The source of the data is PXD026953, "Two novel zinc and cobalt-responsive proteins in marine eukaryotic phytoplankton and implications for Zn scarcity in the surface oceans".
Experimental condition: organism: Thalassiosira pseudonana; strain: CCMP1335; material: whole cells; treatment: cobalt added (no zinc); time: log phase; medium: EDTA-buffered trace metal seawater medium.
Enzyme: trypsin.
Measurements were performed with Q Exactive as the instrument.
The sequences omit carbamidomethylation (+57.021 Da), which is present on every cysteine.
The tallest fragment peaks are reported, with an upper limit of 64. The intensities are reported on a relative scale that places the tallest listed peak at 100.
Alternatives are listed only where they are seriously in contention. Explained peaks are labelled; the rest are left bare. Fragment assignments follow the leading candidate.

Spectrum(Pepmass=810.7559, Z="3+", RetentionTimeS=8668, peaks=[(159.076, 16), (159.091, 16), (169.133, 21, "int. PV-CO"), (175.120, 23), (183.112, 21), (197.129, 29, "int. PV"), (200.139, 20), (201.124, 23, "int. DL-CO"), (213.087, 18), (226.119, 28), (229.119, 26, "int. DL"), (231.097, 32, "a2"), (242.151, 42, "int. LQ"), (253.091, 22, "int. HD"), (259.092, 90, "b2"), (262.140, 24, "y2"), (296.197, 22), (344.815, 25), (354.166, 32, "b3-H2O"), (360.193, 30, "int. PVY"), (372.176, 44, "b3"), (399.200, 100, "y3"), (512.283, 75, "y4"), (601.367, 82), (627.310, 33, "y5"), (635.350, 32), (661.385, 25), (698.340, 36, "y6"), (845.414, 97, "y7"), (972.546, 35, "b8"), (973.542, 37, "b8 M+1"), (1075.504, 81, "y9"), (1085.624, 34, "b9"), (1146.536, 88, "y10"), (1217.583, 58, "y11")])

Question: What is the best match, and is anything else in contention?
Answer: EELLKPVYLQAATEFADLHDK
Match probability: 99%

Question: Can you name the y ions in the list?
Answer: y2, y3, y4, y5, y6, y7, y9, y10 and y11.

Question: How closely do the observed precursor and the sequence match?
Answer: Theoretical m/z = 810.7566, thus error = -0.8 ppm.

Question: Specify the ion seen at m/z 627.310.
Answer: m/z 627.310 is assigned as y5, that is, the last 5 residues (DLHDK), charge 1+.